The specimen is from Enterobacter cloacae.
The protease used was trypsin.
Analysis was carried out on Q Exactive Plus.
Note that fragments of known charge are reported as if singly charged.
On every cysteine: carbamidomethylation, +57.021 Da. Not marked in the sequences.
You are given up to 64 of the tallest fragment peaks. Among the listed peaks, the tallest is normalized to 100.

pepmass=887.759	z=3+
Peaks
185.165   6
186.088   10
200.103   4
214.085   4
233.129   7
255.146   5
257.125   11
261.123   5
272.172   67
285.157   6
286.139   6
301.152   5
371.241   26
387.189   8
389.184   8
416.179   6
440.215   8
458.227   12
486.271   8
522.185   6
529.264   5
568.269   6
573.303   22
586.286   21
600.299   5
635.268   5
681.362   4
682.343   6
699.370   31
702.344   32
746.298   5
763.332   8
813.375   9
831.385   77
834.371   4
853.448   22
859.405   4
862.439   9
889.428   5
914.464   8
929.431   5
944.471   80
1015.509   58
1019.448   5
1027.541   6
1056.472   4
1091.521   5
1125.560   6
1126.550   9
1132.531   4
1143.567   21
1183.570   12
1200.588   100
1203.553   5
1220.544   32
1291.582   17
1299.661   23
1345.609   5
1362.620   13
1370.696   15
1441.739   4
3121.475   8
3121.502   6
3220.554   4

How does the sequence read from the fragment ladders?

With m/z 887.759 and charge 3+, the precursor has a neutral mass of 2660.255 Da.

The y ladder begins at 19.018 (water plus a proton) and is read from the C-terminus:
y2 272.172: +253.154 = possibly P + R (order not shown)
y3 371.241: +99.069 = V
y4 486.271: +115.030 = D
y5 573.303: +87.032 = S
y6 702.344: +129.041 = E
y7 831.385: +129.041 = E
y8 944.471: +113.086 = L/I
y9 1015.509: +71.038 = A
y10 1143.567: +128.058 = Q
y11 1200.588: +57.021 = G
y12 1299.661: +99.073 = V
y13 1370.696: +71.035 = A
y14 1441.739: +71.043 = A
From the last y ion to the intact peptide (MH+): 1219.52 = an unresolved gap

The b series goes from the N-terminus, and its starting value is a proton (1.007):
b? 286.139: +285.132 = possibly E + R, or V + W (order not shown)
b? 387.189: +101.050 = T
b? 458.227: +71.038 = A
b? 586.286: +128.059 = Q
b? 699.370: +113.084 = L/I
b? 862.439: +163.069 = Y
b? 1220.544: +358.105 = an unresolved gap
b? 1291.582: +71.038 = A
b? 1362.620: +71.038 = A

From these steps alone: {285.132}TAQLY{358.105}AAVGQALEESDV{253.154}. Mass does not tell L from I, so L stands for either.

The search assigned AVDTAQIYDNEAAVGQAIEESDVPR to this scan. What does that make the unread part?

- AVD: calculated 285.132, observed 285.132
- DNE: calculated 358.112, observed 358.105
- PR: calculated 253.154, observed 253.154
Its calculated mass is 2660.257 Da, and the precursor gives 2660.255.

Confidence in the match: 99%
Annotation:
m/z 272.17: y2 +PR
m/z 371.24: y3 +V
m/z 486.27: y4 +D
m/z 573.30: y5 +S
m/z 702.34: y6 +E
m/z 831.39: y7 +E
m/z 944.47: y8 +I
m/z 1015.51: y9 +A
m/z 1143.57: y10 +Q
m/z 1200.59: y11 +G
m/z 1299.66: y12 +V
m/z 1370.70: y13 +A
m/z 1441.74: y14 +A
m/z 286.14: b3 +AVD
m/z 387.19: b4 +T
m/z 458.23: b5 +A
m/z 586.29: b6 +Q
m/z 699.37: b7 +I
m/z 862.44: b8 +Y
m/z 1220.54: b11 +DNE
m/z 1291.58: b12 +A
m/z 1362.62: b13 +A
m/z 255.15: y2-NH3
m/z 813.38: y7-H2O
m/z 1125.56: y10-H2O
m/z 1126.55: y10-NH3
m/z 1183.57: y11-NH3
m/z 440.22: b5-H2O
m/z 568.27: b6-H2O
m/z 681.36: b7-H2O
m/z 682.34: b7-NH3
m/z 1345.61: b13-NH3
m/z 186.09: internal-GQ
m/z 200.10: internal-AQ
m/z 257.13: internal-GQA
m/z 285.16: internal-VGQ
m/z 301.15: internal-TAQ
m/z 416.18: internal-DTAQ
m/z 522.19: internal-YDNE